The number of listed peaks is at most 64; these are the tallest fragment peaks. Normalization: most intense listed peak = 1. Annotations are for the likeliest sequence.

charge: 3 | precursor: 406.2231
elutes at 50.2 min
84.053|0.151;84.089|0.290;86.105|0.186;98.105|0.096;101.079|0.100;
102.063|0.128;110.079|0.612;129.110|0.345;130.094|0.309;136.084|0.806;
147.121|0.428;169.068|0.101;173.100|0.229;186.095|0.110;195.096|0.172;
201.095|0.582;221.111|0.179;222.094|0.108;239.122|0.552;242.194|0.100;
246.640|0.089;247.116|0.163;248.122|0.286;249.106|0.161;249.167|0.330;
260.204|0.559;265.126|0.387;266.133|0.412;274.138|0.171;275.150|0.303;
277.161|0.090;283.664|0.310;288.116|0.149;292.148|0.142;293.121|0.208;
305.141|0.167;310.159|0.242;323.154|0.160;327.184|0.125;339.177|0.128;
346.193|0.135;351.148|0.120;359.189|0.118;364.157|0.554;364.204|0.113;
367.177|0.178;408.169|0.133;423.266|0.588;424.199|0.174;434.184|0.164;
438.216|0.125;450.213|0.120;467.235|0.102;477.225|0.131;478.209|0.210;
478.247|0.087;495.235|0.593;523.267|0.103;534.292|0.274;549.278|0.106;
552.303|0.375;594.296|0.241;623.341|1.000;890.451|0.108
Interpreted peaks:
mz,ion
260.204,y2
423.266,y3
552.303,y4
623.341,y5
310.159,b3
438.216,b4
495.235,b5
248.122,b5++
594.296,b6
534.292,y4-H2O
890.451,y8-NH3
292.148,b3-H2O
477.225,b5-H2O
478.209,b5-NH3
367.177,internal-THQ
424.199,internal-THQG
Call: ATHQGVAEYLK
Conf.: 99%
Could also be: none found
PTMs: none
Elemental formula: C54H85N15O17
Share of listed intensity explained: 33%
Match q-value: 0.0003
Protein's organism: Helicobacter pylori

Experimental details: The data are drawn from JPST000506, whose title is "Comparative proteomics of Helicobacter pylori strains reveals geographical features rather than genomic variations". The sample: organism: Helicobacter pylori. Digestion: trypsin.